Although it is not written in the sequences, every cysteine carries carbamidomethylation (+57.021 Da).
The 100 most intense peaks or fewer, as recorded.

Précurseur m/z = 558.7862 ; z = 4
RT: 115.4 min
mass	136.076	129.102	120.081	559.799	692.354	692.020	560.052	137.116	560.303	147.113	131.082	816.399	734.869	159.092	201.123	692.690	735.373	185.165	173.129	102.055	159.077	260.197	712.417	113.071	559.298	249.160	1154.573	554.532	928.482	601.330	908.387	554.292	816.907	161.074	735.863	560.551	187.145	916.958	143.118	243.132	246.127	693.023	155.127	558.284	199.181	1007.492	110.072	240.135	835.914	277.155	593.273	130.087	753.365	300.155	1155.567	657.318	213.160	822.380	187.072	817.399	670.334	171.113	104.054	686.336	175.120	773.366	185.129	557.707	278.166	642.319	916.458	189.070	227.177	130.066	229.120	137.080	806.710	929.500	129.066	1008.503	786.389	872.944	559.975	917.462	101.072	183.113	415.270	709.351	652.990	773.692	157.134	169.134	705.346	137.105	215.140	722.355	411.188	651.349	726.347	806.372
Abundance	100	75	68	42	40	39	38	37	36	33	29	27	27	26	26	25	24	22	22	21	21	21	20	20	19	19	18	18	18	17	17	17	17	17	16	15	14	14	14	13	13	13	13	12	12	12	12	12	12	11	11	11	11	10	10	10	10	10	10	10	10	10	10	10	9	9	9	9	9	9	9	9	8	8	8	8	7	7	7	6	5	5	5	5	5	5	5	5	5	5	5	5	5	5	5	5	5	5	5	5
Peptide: GTGGKSIYGEKFEDENFILK [0.99]
Monoisotopic mass: 2231.1110 Da | Precursor error: +2.1 ppm | Share of listed intensity explained: 45% | Bond coverage: 9 of 19 | Protein: Peptidyl-prolyl cis-trans isomerase A (PPIA, P62937) | Residues: 72-91
Assignments:
Y immonium 136.08
y1-18 129.10
F immonium 120.08
y18^3+ M+1 692.35
y18^3+ 692.02
y1 147.11
a2 131.08
y13^2+ 816.40
y12^2+ 734.87
y18^3+ M+2 692.69
y12^2+ M+1 735.37
E immonium 102.06
b2 159.08
y2 260.20
y9 1154.57
prec-17^4+ 554.53
b7 601.33
y13^2+ M+1 816.91
y3^2+ 187.15
y15^2+ M+1 916.96
y18^3+ M+3 693.02
y1-17 130.09
y9 M+1 1155.57
y15^2+ 916.46
Y immonium M+1 137.08
y14^2+ 872.94
y15^2+ M+2 917.46
b14-18^2+ 726.35

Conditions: The sample derives from Homo sapiens. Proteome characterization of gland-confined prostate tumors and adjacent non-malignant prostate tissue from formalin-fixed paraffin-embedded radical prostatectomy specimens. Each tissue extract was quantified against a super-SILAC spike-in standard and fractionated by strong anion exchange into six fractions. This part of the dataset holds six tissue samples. Recorded for this sample: material: FFPE prostate tissue; extract: whole cell protein extract; method: super-SILAC spike-in, SAX fractionation, Q Exactive. Fragmentation | HCD.